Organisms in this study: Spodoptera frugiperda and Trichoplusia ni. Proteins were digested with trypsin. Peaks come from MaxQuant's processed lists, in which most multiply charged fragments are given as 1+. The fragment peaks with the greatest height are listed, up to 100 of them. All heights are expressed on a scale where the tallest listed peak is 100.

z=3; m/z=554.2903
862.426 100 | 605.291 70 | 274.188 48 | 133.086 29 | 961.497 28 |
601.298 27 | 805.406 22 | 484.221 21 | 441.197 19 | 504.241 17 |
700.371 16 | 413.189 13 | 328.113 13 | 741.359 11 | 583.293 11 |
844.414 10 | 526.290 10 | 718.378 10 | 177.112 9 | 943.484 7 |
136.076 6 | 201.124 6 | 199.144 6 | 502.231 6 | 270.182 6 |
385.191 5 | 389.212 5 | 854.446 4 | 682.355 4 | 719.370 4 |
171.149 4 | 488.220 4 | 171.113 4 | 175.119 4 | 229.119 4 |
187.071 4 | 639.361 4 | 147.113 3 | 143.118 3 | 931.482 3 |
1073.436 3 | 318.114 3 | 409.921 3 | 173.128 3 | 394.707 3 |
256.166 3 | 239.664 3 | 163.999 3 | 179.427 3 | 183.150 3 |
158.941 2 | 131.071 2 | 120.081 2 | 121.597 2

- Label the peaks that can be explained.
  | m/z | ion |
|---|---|
| 175.119 | y1 |
| 274.188 | y2 |
| 389.212 | y3 |
| 504.241 | y4 |
| 605.291 | y5 |
| 718.378 | y6 |
| 805.406 | y7 |
| 862.426 | y8 |
| 961.497 | y9 |
| 187.071 | b2 |
| 318.114 | b3 |
| 502.231 | b5 |
| 601.298 | b6 |
| 700.371 | b7 |
| 943.484 | b10 |
| 844.414 | y8-H2O |
| 413.189 | b4-H2O |
| 484.221 | b5-H2O |
| 583.293 | b6-H2O |
| 682.355 | b7-H2O |
| 143.118 | internal AV-CO |
| 171.113 | internal AV |
| 171.149 | internal VV-CO |
| 173.128 | internal SI-CO |
| 199.144 | internal VV |
| 201.124 | internal SI |
| 256.166 | internal VVG |
| 270.182 | internal AVV |

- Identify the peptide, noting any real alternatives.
  EGMIAVVVGSITN[Deamidated]DVR (very strong)

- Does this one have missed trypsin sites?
  Missed cleavages: none.

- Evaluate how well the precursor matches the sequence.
  Expected m/z 554.2907; deviation -0.7 ppm.

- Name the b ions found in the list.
  b2, b3, b5, b6, b7 and b10.

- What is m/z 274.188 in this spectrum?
  m/z 274.188 is y2: the last 2 residues (VR), charge 1+.